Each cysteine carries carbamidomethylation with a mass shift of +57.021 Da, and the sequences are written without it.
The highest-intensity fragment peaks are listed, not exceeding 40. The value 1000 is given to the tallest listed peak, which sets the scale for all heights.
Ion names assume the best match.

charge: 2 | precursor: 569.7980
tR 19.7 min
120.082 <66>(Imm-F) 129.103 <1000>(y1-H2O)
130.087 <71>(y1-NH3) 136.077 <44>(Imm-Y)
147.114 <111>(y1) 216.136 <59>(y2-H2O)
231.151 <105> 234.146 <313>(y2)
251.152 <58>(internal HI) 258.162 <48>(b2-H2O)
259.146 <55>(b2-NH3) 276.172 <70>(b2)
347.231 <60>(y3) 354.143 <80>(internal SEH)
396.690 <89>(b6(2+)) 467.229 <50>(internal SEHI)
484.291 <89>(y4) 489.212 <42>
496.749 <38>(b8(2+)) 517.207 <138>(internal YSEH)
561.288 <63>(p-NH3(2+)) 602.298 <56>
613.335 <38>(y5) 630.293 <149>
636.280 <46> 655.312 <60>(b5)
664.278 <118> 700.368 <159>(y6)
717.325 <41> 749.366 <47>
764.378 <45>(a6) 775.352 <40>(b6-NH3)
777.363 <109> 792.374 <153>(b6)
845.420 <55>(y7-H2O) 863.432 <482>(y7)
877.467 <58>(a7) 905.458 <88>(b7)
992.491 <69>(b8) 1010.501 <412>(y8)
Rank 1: KFYSEHISK, 0.99
Modifications: none
Theoretical neutral mass: 1137.5819 Da
Mass error: -0.4 ppm
Matched intensity: 85%
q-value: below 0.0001
Source protein: Unconventional myosin-Va isoform X1 (LOC113499869, A0A7E5W6V9)
Precursor neutral mass: 1137.581 Da
Order not fixed by the main ion series: none

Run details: Derived from Trichoplusia ni. Sample conditions: strain: High Five cells; material: purified recombinant human UBR4/KCMF1/CALM1 complex with copurified insect proteins; extract: HisTrap affinity and size-exclusion purification. Proteins were subjected to digestion with trypsin. Instrument = Orbitrap Exploris 480; fragmentation = HCD.